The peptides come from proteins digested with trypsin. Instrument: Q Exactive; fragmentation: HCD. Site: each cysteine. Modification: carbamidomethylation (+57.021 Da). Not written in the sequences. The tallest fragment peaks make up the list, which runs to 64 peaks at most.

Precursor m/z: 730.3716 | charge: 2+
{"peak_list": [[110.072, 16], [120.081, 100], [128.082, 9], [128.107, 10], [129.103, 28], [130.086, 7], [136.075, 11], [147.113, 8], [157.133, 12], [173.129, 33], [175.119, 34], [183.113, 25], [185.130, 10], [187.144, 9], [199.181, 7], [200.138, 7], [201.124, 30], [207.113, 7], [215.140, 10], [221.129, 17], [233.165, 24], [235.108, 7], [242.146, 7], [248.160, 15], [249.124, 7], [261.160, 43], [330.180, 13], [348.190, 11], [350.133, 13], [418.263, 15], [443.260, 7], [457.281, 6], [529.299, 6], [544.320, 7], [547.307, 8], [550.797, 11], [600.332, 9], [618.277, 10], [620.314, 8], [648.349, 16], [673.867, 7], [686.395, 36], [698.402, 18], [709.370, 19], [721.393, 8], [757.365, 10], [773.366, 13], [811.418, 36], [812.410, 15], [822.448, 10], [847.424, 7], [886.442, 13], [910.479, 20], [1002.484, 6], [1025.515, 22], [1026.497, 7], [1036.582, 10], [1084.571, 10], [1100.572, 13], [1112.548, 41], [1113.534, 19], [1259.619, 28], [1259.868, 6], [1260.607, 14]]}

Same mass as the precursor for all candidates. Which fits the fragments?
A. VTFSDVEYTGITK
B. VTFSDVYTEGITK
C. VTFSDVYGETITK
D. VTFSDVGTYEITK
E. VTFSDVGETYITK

Answer: B (VTFSDVYTEGITK).

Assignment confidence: almost certain
Interpreted peaks:
mz,ion
120.081,imm(F)
1112.548,y10
811.418,y7
173.129,a2
201.124,b2
1259.619,y11
129.103,y1-H2O
183.113,b2-H2O
1025.515,y9
910.479,y8
221.129,internal TF-CO
648.349,y6
248.160,y2
418.263,y4
350.133,internal FSD
330.180,b3-H2O
348.190,b3
136.075,imm(Y)
215.140,internal IT
187.144,internal IT-CO
547.307,y5
147.113,y1
235.108,internal FS
249.124,internal TF
207.113,internal FS-CO
130.086,y1-NH3
529.299,y5-H2O